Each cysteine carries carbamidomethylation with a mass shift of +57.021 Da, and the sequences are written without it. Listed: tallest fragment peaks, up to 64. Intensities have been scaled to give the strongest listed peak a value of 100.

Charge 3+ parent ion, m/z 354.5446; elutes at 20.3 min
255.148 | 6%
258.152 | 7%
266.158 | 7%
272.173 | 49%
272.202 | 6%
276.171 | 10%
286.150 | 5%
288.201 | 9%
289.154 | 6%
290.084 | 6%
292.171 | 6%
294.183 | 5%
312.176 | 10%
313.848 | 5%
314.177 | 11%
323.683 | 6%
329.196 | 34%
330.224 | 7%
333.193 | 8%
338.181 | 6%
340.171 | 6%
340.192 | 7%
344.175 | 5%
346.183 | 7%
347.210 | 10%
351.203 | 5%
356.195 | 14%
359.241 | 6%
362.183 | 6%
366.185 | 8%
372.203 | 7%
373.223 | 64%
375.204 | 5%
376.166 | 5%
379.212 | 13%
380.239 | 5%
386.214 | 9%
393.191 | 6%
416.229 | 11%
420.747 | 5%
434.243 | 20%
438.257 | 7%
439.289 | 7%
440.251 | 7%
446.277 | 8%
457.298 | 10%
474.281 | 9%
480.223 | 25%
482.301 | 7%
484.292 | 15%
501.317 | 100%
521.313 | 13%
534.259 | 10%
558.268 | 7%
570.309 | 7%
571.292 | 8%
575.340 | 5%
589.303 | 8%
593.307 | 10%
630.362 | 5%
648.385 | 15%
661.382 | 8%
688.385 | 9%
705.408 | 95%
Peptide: SVGLGFKTPR
Estimated confidence: confident
Formula: C48H80N14O13
Calculated mass: 1060.6029 Da
Order not shown by the fragments: S1-V2, G3-L4, P9-R10
Labelled peaks: 272.173 y2+, 373.223 y3+, 501.317 y4+, 648.385 y5+, 705.408 y6+, 438.257 y8++, 255.148 y2-NH3+, 356.195 y3-NH3+, 484.292 y4-NH3+, 688.385 y6-NH3+, 276.171 internal-FK, 333.193 internal-GFK, 375.204 internal-GLGF, 434.243 internal-GFKT, 446.277 internal-LGFK

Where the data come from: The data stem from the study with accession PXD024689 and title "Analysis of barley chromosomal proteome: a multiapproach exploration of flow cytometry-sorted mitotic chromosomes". Source species: Hordeum vulgare. The sample: strain: Morex. Enzymatic digestion was performed using trypsin. Which instrument? maXis.